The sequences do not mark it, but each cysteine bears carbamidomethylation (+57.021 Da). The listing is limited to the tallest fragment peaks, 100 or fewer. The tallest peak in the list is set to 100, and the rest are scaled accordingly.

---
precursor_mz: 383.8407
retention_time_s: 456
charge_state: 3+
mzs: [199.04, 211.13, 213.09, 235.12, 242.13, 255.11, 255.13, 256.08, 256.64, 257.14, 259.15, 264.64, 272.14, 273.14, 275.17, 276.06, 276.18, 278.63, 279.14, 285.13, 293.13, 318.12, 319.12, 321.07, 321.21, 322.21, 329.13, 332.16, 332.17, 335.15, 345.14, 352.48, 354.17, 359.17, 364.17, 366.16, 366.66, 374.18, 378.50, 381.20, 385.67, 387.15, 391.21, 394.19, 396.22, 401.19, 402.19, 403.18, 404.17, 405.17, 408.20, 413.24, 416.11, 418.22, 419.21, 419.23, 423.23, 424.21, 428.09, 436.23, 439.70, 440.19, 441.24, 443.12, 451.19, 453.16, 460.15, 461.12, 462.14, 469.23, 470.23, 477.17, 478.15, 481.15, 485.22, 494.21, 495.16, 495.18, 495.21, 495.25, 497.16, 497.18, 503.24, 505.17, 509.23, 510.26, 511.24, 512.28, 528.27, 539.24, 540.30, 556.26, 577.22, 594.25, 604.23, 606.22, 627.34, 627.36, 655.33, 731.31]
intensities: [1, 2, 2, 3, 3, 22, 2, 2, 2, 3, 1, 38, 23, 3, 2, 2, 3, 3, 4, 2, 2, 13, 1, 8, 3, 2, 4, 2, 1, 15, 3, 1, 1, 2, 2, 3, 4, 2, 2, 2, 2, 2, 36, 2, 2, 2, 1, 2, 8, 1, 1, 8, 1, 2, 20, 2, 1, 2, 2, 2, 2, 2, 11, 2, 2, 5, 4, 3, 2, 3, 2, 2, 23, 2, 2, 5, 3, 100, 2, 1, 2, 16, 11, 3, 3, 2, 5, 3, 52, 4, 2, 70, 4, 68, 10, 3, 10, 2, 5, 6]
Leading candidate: DRFHVCCR
Est. probability: 0.99
Competing matches: none
Mods: only the fixed ones
Calculated mass: 1148.4968 Da
Bonds covered: 5 of 7
Measured neutral mass: 1148.500 Da
Order not shown by the fragments: D1-R2, C7-R8
Labelled peaks: y3 = 495.18; b4 = 556.26; y4 = 594.25; a4 = 528.27; a3 = 391.21; y3-NH3 = 478.15; b2 = 272.14; b2-NH3 = 255.11; b3 = 419.21; y2 = 335.15; y2-NH3 = 318.12; int(RFH) = 441.24; a5 = 627.34; int(CC) = 321.07; y5 = 731.31; b5 = 655.33; y4-NH3 = 577.22; b4-NH3 = 539.24; y5++ = 366.16; b4++ = 278.63; y7-NH3++ = 509.23; int(FH-CO) = 257.14; int(FH) = 285.13; int(RFHV) = 540.30; b3-H2O = 401.19; y3-H2O = 477.17

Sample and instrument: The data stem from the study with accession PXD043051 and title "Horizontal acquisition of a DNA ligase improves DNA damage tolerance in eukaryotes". The sample was taken from Adineta vaga. Recorded for this sample: material: whole animal soluble protein extract. Protein cleavage by trypsin. The peptides were measured on timsTOF Pro.